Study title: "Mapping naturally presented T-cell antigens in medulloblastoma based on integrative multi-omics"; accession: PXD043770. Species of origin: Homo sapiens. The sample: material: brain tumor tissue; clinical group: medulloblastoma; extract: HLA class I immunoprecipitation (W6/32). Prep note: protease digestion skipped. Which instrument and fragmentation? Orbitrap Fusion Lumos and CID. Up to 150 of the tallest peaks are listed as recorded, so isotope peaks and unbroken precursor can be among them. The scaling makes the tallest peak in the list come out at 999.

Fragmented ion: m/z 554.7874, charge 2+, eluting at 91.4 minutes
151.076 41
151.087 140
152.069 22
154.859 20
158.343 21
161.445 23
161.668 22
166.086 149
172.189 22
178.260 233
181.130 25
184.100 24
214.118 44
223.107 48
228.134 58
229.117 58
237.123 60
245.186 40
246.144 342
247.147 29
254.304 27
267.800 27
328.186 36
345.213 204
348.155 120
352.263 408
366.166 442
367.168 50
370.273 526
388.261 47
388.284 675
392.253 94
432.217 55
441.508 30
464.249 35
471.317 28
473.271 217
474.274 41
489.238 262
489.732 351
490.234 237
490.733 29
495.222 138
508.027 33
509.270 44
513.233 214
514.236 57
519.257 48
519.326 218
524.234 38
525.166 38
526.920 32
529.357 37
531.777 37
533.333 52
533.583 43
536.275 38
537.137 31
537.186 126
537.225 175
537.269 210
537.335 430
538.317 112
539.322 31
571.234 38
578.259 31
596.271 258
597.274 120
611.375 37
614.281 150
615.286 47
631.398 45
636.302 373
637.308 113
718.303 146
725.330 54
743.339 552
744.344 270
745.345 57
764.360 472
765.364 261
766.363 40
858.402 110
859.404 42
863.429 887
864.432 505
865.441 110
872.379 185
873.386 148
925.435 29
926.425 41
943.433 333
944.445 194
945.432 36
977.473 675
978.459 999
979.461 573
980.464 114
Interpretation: YPDLFQVNL - 99%
Modifications: none | Theoretical neutral mass: 1107.5601 Da | Error: +0.2 ppm | Share of listed intensity explained: 31% | Cleavages seen: 5 of 8 | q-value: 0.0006 | Protein match: Cyclin-G-associated kinase (GAK, O14976) | Protein positions: 697-705 | Precursor neutral mass: 1107.560 Da | Stretches of unproven order: Y1-L4
Fragment matches: y2-H2O 228.13, y2-NH3 229.12, y2 246.14, y2+i 247.15, y3-NH3 328.19, y3 345.21, a3 348.16, y4 473.27, y4+i 474.27, b4 489.24, b5 636.30, b5+i 637.31, b6 764.36, b6+i 765.36, b6+2i 766.36, b7 863.43, b7+i 864.43, b7+2i 865.44, b8 977.47
Apparently also in the isolation window: SYPFTFEAF (2+, m/z 554.75): y1 166.09, y2 237.12, y3 366.17, b4 495.22, y4 513.23, b5 596.27, y5 614.28, b6 743.34, y7 858.40, b7 872.38